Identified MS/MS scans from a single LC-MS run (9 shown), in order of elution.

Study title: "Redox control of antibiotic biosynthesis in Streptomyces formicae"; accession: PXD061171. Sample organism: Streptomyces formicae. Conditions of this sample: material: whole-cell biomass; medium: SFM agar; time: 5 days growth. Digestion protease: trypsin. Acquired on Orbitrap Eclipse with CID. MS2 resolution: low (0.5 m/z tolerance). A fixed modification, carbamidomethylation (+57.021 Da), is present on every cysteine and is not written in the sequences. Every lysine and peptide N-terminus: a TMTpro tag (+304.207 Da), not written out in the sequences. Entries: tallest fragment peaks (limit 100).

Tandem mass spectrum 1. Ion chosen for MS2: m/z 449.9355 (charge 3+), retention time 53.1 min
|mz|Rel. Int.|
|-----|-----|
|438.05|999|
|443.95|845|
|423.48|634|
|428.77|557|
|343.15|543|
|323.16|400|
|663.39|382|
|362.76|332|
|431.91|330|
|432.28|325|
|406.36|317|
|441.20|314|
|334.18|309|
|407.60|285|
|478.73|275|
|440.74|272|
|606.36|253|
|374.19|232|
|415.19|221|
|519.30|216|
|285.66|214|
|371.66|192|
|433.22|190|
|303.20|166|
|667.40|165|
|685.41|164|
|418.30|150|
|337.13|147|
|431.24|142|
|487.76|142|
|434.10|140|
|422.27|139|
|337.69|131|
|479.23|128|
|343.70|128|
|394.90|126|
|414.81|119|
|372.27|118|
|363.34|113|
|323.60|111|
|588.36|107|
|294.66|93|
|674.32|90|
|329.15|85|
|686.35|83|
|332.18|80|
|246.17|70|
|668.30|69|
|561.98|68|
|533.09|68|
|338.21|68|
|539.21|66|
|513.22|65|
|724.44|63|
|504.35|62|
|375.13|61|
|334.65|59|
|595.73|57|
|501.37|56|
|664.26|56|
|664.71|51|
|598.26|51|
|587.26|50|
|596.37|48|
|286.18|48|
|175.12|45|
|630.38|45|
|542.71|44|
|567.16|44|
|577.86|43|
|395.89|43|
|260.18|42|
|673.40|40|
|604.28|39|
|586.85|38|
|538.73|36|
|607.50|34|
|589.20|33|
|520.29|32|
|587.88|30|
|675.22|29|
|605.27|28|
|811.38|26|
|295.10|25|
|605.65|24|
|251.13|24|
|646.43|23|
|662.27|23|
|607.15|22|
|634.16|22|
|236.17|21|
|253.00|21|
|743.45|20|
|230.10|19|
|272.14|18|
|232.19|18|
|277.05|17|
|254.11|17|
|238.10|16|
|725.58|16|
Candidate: ITSGPTIQAR - high
PTMs: only the fixed ones
Molecular formula: C52[13C]7H103N15[15N]2O18
Error: +0.3 ppm
Peak assignments:
| m/z | ion |
|---|---|
| 175.12 | y1 |
| 246.17 | y2 |
| 374.19 | y3 |
| 294.66 | y5++ |
| 685.41 | y6 |
| 343.15 | y6++ |
| 415.19 | y8++ |
| 418.30 | b1 |
| 519.30 | b2 |
| 606.36 | b3 |
| 663.39 | b4 |
| 431.24 | b6++ |
| 487.76 | b7++ |
| 422.27 | b6-H2O++ |
| 371.66 | y7++ or b5-H2O++ |
| 588.36 | y5 or b3-H2O |
| 443.95 | p-H2O+++ |
| 375.13 | y3 isotope |
| 520.29 | b2 isotope |
| 664.26 | b4 isotope |
| 686.35 | y6 isotope |

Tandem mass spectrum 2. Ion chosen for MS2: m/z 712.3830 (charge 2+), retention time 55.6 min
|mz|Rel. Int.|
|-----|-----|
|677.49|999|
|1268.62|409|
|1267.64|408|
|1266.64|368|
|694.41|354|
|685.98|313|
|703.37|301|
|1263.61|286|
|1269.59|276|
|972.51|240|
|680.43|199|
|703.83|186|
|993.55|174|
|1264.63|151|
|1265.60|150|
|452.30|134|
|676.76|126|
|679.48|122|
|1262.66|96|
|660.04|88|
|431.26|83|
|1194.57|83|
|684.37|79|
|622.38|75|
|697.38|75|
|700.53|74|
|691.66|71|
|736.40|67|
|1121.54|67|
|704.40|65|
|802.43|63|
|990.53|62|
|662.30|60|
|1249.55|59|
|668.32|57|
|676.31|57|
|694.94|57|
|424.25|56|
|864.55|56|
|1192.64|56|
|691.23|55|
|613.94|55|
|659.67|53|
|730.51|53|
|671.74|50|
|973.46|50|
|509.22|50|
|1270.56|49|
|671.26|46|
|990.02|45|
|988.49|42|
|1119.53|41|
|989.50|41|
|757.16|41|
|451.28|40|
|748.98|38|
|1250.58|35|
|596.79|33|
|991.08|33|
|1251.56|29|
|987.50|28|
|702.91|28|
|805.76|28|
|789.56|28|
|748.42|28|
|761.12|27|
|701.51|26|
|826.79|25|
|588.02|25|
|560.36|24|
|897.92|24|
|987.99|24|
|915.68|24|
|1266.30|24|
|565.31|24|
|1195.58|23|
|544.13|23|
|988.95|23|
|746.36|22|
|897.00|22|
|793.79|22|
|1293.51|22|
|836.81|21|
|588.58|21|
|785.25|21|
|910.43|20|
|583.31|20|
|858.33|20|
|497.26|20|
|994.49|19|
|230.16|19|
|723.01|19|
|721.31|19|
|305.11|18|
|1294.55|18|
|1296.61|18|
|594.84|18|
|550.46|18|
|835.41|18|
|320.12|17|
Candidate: FGLNQEQAGR - high
PTMs: only the fixed ones
Molecular formula: C55[13C]7H99N17[15N]2O19
Error: -1.8 ppm
Peak assignments:
| m/z | ion |
|---|---|
| 431.26 | y4 |
| 560.36 | y5 |
| 802.43 | y7 |
| 972.51 | y9 |
| 452.30 | b1 |
| 622.38 | b3 |
| 736.40 | b4 |
| 864.55 | b5 |
| 993.55 | b6 |
| 1121.54 | b7 |
| 1192.64 | b8 |
| 424.25 | a1 |
| 703.37 | p-H2O++ |
| 973.46 | y9 isotope |
| 994.49 | b6 isotope |

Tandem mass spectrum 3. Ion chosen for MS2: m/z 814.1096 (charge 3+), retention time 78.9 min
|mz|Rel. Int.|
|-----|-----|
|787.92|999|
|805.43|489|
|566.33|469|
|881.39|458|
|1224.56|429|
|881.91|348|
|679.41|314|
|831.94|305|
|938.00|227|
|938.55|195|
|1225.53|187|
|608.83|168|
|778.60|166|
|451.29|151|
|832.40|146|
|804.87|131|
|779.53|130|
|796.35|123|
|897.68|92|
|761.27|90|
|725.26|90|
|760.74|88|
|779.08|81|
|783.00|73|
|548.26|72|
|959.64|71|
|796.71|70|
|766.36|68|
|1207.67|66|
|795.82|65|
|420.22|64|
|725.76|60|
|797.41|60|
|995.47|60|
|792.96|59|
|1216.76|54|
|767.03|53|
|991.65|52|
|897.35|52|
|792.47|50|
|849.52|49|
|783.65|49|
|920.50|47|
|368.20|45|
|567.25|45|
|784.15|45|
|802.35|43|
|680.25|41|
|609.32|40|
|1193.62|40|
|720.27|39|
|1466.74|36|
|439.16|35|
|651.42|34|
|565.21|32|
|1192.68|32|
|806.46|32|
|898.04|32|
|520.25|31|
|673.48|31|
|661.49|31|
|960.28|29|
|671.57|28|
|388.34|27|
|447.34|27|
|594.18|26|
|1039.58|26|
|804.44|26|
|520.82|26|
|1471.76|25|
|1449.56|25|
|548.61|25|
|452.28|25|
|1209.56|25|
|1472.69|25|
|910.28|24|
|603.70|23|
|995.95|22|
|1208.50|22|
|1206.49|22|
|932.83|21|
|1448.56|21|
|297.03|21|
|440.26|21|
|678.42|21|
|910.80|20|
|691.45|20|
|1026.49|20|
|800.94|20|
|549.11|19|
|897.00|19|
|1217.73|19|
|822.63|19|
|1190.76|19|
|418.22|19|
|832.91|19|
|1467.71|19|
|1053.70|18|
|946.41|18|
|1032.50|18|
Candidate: AAFGQMEGQPGAAAAVLDK - high
PTMs: only the fixed ones
Molecular formula: C95[13C]14H176N24[15N]4O32S
Error: -0.3 ppm
Peak assignments:
| m/z | ion |
|---|---|
| 451.29 | y1 |
| 566.33 | y2 |
| 679.41 | y3 |
| 778.60 | y4 |
| 849.52 | y5 |
| 920.50 | y6 |
| 991.65 | y7 |
| 1216.76 | y10 |
| 608.83 | y10++ |
| 447.34 | b2 |
| 651.42 | b4 |
| 1039.58 | b7 |
| 1224.56 | b9 |
| 725.26 | b12++ |
| 760.74 | b13++ |
| 796.35 | b14++ |
| 881.39 | b16++ |
| 938.00 | b17++ |
| 995.47 | b18++ |
| 831.94 | b15++ or y14++ |
| 452.28 | y1 isotope |
| 567.25 | y2 isotope |
| 680.25 | y3 isotope |
| 1217.73 | y10 isotope |
| 1225.53 | b9 isotope |

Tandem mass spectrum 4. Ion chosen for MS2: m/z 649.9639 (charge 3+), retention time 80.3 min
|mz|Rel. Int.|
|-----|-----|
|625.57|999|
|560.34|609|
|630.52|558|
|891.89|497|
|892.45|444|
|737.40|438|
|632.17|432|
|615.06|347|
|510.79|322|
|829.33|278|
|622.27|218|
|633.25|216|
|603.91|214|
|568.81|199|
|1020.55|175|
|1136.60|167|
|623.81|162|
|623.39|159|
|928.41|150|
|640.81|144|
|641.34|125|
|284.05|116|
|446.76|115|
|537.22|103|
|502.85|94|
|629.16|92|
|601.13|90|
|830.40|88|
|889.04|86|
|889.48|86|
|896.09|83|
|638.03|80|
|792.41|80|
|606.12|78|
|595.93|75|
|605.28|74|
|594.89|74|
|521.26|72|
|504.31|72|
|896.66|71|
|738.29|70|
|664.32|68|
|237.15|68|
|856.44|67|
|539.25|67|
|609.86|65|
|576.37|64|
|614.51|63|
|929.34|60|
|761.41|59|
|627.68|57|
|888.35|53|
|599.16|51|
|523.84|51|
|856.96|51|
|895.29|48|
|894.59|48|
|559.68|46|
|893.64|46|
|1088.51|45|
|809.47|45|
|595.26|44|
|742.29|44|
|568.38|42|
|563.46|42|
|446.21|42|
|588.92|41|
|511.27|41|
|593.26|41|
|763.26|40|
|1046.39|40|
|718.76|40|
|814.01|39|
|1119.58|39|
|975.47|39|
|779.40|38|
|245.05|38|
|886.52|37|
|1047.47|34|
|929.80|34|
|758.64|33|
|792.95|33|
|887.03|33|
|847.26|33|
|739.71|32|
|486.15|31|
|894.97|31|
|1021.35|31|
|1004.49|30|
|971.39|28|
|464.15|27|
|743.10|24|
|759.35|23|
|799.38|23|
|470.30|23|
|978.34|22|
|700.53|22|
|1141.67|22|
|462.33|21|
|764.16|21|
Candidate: DTTDPGEVSDDFQAF - high
PTMs: only the fixed ones
Molecular formula: C78[13C]7H123N17[15N]2O33
Error: -0.4 ppm
Peak assignments:
| m/z | ion |
|---|---|
| 237.15 | y2 |
| 742.29 | y6 |
| 829.33 | y7 |
| 928.41 | y8 |
| 521.26 | b2 |
| 622.27 | b3 |
| 737.40 | b4 |
| 1020.55 | b7 |
| 510.79 | b7++ |
| 1119.58 | b8 |
| 560.34 | b8++ |
| 603.91 | b9++ |
| 792.41 | b12++ |
| 891.89 | b14++ |
| 738.29 | b4 isotope |
| 743.10 | y6 isotope |
| 830.40 | y7 isotope |
| 929.34 | y8 isotope |

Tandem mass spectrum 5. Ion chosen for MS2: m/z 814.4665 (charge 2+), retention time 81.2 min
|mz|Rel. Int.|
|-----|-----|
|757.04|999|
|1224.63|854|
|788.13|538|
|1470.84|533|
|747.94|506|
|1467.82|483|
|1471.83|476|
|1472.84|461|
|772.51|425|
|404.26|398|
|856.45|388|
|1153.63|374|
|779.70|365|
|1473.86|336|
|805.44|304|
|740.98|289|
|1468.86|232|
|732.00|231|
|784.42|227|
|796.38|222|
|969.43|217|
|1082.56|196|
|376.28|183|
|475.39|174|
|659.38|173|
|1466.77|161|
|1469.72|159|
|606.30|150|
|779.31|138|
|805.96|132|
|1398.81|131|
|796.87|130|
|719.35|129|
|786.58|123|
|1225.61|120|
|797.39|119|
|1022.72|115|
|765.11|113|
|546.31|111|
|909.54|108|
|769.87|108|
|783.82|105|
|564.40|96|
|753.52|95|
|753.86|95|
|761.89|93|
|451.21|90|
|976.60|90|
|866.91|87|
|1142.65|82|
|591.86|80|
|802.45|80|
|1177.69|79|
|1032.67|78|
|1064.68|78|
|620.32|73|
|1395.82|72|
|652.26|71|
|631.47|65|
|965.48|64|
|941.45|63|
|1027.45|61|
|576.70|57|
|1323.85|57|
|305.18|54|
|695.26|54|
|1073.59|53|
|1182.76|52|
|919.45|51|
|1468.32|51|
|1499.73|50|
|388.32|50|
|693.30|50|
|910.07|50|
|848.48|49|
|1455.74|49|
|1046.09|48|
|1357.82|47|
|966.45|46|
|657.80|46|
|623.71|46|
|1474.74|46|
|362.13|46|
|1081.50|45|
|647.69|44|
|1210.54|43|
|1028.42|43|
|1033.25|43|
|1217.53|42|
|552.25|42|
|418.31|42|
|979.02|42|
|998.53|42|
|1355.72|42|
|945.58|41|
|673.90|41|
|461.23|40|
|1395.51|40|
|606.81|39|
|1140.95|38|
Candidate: VAALLHLCGVRD - high
PTMs: only the fixed ones
Molecular formula: C65[13C]7H123N19[15N]2O19S
Error: -1.0 ppm
Peak assignments:
| m/z | ion |
|---|---|
| 606.30 | y5 |
| 719.35 | y6 |
| 856.45 | y7 |
| 969.43 | y8 |
| 1082.56 | y9 |
| 1153.63 | y10 |
| 1224.63 | y11 |
| 404.26 | b1 |
| 475.39 | b2 |
| 546.31 | b3 |
| 659.38 | b4 |
| 772.51 | b5 |
| 909.54 | b6 |
| 1022.72 | b7 |
| 1182.76 | b8 |
| 591.86 | b8++ |
| 747.94 | b11++ |
| 376.28 | a1 |
| 631.47 | a4 |
| 805.44 | p-H2O++ |
| 1225.61 | y11 isotope |

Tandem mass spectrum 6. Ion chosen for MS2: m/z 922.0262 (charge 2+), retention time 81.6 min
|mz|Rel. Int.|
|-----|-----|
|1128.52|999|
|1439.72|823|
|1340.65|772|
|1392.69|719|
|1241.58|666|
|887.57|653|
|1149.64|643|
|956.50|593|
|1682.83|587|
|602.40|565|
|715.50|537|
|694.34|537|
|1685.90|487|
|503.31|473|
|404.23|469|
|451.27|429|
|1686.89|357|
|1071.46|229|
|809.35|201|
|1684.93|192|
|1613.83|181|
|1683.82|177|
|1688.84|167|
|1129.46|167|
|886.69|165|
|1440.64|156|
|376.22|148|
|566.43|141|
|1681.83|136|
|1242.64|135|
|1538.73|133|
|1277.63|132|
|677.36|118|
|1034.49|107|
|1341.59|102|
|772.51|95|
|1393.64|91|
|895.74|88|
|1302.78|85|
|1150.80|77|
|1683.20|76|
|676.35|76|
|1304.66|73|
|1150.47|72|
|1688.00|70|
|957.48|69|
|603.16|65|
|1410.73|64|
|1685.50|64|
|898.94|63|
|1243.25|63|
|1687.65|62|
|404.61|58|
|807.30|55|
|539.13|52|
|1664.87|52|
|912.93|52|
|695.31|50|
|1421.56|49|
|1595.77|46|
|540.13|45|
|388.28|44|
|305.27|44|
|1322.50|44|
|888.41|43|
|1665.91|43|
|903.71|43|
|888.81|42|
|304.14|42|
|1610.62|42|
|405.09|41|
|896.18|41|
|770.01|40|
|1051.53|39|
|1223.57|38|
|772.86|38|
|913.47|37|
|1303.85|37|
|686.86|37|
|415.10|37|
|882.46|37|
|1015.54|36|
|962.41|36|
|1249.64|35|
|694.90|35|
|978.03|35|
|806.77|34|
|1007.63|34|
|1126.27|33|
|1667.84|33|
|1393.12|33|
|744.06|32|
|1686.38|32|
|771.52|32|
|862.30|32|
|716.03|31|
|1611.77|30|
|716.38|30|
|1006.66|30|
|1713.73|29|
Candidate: VVVLGDFDQDK - high
PTMs: only the fixed ones
Molecular formula: C71[13C]14H137N15[15N]4O25
Error: -0.3 ppm
Peak assignments:
| m/z | ion |
|---|---|
| 451.27 | y1 |
| 566.43 | y2 |
| 694.34 | y3 |
| 809.35 | y4 |
| 956.50 | y5 |
| 1071.46 | y6 |
| 1128.52 | y7 |
| 1241.58 | y8 |
| 1340.65 | y9 |
| 1439.72 | y10 |
| 404.23 | b1 |
| 503.31 | b2 |
| 602.40 | b3 |
| 715.50 | b4 |
| 772.51 | b5 |
| 887.57 | b6 |
| 1034.49 | b7 |
| 1149.64 | b8 |
| 1277.63 | b9 |
| 1392.69 | b10 |
| 676.35 | y3-H2O |
| 677.36 | y3-NH3 |
| 1223.57 | y8-H2O |
| 376.22 | a1 |
| 1249.64 | a9 |
| 912.93 | p-H2O++ |
| 888.41 | b6 isotope |
| 957.48 | y5 isotope |
| 1129.46 | y7 isotope |
| 1150.47 | b8 isotope |
| 1242.64 | y8 isotope |
| 1341.59 | y9 isotope |
| 1440.64 | y10 isotope |

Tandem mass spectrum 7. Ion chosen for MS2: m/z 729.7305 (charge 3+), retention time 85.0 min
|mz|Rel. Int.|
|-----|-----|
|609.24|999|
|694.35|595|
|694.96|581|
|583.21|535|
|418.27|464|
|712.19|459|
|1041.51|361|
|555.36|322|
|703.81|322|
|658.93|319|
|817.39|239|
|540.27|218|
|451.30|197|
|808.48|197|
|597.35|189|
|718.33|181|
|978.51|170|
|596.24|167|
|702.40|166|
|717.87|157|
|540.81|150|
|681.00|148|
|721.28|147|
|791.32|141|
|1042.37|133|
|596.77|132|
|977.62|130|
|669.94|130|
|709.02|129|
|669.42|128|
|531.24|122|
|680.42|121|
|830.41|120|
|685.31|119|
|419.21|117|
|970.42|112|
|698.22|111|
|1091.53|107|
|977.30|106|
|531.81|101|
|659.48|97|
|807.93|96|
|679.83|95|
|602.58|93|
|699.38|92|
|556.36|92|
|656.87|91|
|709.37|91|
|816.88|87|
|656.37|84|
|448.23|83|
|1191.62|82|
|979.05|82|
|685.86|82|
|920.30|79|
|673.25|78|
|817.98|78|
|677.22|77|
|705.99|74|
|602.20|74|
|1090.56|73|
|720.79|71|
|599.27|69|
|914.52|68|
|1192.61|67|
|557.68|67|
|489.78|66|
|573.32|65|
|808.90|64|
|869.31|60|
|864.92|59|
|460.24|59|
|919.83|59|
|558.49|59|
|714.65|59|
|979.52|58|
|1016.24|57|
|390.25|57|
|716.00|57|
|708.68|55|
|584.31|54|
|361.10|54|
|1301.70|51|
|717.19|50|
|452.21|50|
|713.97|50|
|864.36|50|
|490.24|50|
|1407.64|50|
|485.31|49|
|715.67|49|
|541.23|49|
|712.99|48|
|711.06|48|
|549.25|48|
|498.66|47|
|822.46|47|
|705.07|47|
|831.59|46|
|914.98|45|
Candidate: LHPENTTIFQEIVEGR - high
PTMs: only the fixed ones
Molecular formula: C91[13C]7H156N24[15N]2O30
Error: +1.8 ppm
Peak assignments:
| m/z | ion |
|---|---|
| 361.10 | y3 |
| 460.24 | y4 |
| 573.32 | y5 |
| 702.40 | y6 |
| 830.41 | y7 |
| 977.62 | y8 |
| 1090.56 | y9 |
| 1191.62 | y10 |
| 596.24 | y10++ |
| 703.81 | y12++ |
| 817.39 | y14++ |
| 418.27 | b1 |
| 555.36 | b2 |
| 448.23 | b5++ |
| 679.83 | b9++ |
| 685.31 | y6-NH3 |
| 694.96 | y12-H2O++ |
| 390.25 | a1 |
| 807.93 | b11++ or y14-H2O++ |
| 978.51 | b14++ or b6-H2O |
| 419.21 | b1 isotope |
| 556.36 | b2 isotope |
| 831.59 | y7 isotope |
| 1192.61 | y10 isotope |

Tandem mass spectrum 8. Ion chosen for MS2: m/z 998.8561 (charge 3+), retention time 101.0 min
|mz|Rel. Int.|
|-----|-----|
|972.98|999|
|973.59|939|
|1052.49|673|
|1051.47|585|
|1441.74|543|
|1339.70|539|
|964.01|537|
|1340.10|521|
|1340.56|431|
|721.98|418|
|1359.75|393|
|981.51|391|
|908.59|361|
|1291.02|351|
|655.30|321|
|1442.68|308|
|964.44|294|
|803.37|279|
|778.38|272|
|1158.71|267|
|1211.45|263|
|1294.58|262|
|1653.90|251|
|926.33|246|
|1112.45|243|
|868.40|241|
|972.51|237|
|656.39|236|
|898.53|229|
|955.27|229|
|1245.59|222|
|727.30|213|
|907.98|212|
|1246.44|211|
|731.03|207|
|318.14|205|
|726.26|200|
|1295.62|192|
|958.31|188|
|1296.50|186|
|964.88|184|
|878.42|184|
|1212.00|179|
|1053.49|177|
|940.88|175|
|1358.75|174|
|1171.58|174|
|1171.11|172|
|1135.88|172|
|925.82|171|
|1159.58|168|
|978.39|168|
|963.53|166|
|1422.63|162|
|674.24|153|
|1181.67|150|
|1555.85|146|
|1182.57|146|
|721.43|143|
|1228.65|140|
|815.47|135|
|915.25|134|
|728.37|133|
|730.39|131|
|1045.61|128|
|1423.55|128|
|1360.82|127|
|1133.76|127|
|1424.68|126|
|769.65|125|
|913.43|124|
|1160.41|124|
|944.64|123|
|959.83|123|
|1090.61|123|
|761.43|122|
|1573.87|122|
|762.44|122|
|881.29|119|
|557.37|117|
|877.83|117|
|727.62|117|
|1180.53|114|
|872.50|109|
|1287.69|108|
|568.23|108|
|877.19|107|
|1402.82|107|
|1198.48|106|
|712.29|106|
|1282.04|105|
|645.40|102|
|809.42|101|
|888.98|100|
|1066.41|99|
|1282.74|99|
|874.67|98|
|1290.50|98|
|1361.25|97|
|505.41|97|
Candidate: LLNGLDDISITLQNEPDIASYETR - high
PTMs: only the fixed ones
Molecular formula: C124[13C]7H213N31[15N]2O46
Error: -1.8 ppm
Peak assignments:
| m/z | ion |
|---|---|
| 568.23 | y4 |
| 655.30 | y5 |
| 726.26 | y6 |
| 1051.47 | y9 |
| 1180.53 | y10 |
| 1294.58 | y11 |
| 1422.63 | y12 |
| 712.29 | y12++ |
| 1090.61 | y19++ |
| 645.40 | b3 |
| 815.47 | b5 |
| 1045.61 | b7 |
| 1158.71 | b8 |
| 1245.59 | b9 |
| 1358.75 | b10 |
| 907.98 | b14++ |
| 972.98 | b15++ |
| 1228.65 | b9-NH3 |
| 1441.74 | b11-H2O |
| 1159.58 | b8 isotope |
| 1246.44 | b9 isotope |
| 1295.62 | y11 isotope |
| 1423.55 | y12 isotope |
| 1442.68 | b11-H2O isotope |

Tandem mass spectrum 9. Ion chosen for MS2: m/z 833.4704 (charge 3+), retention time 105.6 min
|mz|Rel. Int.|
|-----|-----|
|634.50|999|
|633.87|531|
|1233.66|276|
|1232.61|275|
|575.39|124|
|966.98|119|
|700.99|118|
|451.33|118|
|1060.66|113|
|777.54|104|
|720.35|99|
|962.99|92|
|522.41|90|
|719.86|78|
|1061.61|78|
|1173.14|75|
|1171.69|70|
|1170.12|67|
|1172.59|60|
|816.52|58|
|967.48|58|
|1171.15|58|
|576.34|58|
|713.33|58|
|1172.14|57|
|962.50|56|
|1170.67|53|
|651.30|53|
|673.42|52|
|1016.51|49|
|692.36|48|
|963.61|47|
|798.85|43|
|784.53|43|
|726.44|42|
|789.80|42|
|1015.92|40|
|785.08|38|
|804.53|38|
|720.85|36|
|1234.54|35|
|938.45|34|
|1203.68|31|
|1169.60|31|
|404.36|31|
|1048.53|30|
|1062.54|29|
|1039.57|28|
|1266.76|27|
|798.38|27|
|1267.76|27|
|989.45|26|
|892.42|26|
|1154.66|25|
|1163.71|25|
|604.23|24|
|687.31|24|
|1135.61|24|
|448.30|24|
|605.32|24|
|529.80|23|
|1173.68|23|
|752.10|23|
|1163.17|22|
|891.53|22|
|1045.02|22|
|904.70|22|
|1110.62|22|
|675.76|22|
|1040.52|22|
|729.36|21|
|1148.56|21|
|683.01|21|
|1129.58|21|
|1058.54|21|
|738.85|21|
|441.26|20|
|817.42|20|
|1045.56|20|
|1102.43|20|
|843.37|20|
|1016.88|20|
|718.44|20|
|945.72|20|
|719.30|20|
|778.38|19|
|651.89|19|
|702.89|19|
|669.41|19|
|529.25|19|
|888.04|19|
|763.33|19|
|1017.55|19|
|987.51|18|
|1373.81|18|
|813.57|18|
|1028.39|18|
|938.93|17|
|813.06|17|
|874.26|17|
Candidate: VLSLVEDGDPLPLRDWLTR - high
PTMs: only the fixed ones
Molecular formula: C107[13C]7H185N27[15N]2O33
Error: +1.1 ppm
Peak assignments:
| m/z | ion |
|---|---|
| 575.39 | y4 |
| 1169.60 | y9 |
| 1266.76 | y10 |
| 633.87 | y10++ |
| 720.35 | y12++ |
| 777.54 | y13++ |
| 891.53 | y15++ |
| 404.36 | b1 |
| 816.52 | b5 |
| 1060.66 | b7 |
| 1232.61 | b9 |
| 962.99 | b15++ |
| 576.34 | y4 isotope |
| 817.42 | b5 isotope |
| 1061.61 | b7 isotope |
| 1267.76 | y10 isotope |